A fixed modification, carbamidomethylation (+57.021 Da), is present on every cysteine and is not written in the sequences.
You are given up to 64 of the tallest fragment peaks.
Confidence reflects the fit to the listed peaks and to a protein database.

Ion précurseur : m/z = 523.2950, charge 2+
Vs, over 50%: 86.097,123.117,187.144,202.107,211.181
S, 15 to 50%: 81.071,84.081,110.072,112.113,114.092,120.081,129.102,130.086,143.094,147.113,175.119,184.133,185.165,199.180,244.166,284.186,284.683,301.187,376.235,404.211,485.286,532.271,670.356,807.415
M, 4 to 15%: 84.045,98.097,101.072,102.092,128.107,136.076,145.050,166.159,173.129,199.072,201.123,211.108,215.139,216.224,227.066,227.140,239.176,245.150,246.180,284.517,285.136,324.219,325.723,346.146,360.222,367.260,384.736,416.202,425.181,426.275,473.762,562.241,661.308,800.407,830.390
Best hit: (+26.02)-VLHFYNVK, probability 65%
Neutral mass: 1044.575 Da
Identified fragments: y1 (147.11), y2 (246.18), y3 (360.22), y5 (670.36), y6 (807.42), y6²⁺ (404.21), b2 (239.18), b3 (376.24), b6 (800.41), y1-H2O (129.10), y1-NH3 (130.09), a1 (98.10), a2 (211.18), int(FYN) (425.18), int(HFYN) (562.24), K-NH3 immonium (84.08), L/I immonium (86.10), H immonium (110.07), F immonium (120.08), Y immonium (136.08)

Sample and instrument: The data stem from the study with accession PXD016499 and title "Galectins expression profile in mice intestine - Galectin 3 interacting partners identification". Sampled organism(s): Mus musculus. Proteins were digested with trypsin. Fragmentation: HCD.